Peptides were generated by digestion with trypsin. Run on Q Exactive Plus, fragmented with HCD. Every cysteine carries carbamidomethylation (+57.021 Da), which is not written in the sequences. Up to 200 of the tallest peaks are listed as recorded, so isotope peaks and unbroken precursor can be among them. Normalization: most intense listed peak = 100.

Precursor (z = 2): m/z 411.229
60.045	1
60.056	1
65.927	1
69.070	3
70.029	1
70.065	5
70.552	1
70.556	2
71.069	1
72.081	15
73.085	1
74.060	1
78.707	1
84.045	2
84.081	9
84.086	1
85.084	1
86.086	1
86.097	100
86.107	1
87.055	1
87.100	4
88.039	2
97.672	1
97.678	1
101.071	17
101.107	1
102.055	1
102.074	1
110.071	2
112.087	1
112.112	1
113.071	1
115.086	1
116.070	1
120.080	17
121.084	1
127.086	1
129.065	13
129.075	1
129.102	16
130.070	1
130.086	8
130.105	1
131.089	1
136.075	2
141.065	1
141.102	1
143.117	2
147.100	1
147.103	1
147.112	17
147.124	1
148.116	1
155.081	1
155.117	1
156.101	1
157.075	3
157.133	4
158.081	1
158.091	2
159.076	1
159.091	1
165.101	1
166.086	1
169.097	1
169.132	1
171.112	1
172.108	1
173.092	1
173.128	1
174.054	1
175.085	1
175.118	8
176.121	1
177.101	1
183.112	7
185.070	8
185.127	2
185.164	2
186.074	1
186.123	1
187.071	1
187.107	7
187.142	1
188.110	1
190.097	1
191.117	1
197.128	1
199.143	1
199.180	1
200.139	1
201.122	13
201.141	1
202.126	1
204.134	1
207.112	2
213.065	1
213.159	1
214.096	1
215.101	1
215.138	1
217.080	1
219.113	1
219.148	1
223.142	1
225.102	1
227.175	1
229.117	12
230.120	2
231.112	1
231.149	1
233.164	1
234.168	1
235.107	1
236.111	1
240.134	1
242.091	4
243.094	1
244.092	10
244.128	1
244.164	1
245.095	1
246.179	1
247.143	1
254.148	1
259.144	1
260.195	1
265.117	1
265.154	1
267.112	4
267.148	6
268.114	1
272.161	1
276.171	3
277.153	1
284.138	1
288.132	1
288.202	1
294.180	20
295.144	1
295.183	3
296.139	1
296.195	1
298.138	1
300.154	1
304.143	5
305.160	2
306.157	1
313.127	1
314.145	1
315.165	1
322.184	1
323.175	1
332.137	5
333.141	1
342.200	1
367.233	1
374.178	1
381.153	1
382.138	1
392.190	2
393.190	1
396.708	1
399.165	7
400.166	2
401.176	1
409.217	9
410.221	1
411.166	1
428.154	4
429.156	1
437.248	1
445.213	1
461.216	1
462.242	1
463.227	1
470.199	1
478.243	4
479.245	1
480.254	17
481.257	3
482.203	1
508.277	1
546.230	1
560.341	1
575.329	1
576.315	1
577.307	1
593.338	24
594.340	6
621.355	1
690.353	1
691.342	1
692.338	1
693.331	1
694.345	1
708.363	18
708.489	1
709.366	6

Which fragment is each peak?
175.12 is y1 +R; 322.18 is y2 +F; 409.22 is y3 +S; 480.25 is y4 +A; 593.34 is y5 +L; 708.36 is y6 +D; 229.12 is b2 +ID; 342.20 is b3 +L; 158.09 is y1-NH3; 305.16 is y2-NH3; 392.19 is y3-NH3; 462.24 is y4-H2O; 463.23 is y4-NH3; 575.33 is y5-H2O; 576.32 is y5-NH3; 690.35 is y6-H2O; 691.34 is y6-NH3; 201.12 is a2; 141.07 is AS-H2O internal; 157.13 is LA-CO internal; 159.08 is AS internal; 185.13 is LA internal; 207.11 is SF-CO internal; 235.11 is SF internal; 254.15 is LAS-H2O internal; 272.16 is LAS internal; 300.15 is DLA internal; 60.05 is imm(S); 86.10 is imm(L/I); 88.04 is imm(D); 112.09 is imm(R-NH3); 120.08 is imm(F); 87.10 is imm(L/I) isotope; 121.08 is imm(F) isotope; 176.12 is y1 isotope; 202.13 is a2 isotope; 230.12 is b2 isotope; 236.11 is SF internal isotope; 393.19 is y3-NH3 isotope; 410.22 is y3 isotope; 481.26 is y4 isotope; 594.34 is y5 isotope; 709.37 is y6 isotope

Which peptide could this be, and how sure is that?
IDLASFR
Est. probability: 99%

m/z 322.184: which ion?
At m/z 322.184: y2, corresponding to the last 2 residues (FR), charge 1+.